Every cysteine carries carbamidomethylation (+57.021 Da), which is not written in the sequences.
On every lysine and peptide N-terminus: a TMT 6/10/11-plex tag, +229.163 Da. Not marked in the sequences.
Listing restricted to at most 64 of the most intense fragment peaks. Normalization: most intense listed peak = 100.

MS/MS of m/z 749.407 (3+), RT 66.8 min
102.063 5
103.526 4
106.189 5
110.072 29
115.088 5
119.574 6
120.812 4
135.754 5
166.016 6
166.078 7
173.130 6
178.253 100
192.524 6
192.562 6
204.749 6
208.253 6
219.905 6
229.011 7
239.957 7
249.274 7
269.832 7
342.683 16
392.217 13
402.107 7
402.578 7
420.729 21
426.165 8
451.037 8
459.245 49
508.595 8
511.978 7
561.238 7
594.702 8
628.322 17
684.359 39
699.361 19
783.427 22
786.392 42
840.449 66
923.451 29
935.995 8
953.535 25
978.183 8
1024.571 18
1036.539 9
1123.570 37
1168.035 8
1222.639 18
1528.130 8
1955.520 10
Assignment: DNPQVGLAVSLHSAHNTTR
Confidence in the match: secure
Modified residues: only the fixed ones
Molecular formula: C92[13C]4H157N30[15N]O31
Calculated mass: 2245.1766 Da
Cleavages seen: 12 of 18
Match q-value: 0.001
Source protein: Probable dual-specificity RNA methyltransferase RlmN (rlmN, B8FS78)
Residues: 218-236
Measured neutral mass: 2245.199 Da
Residues the ladder does not order: D1-N2, P3-Q4, H15-R19
Peak labels: imm. H 110.072; b2 459.245; y5 628.322; b4 684.359; y6 699.361; b5 783.427; y7 786.392; b6 840.449; y8 923.451; b7 953.535; b8 1024.571; y9 1036.539; y10 1123.570; y11 1222.639

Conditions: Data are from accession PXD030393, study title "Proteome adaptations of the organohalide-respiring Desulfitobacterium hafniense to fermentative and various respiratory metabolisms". The sample analysed here came from Desulfitobacterium hafniense DCB-2. Sample details: strain: DCB-2; material: cells; extract: OFF-Gel peptide fraction; fraction: 10. The digest was prepared with trypsin. Spectra from Orbitrap Fusion Lumos, fragmentation method HCD.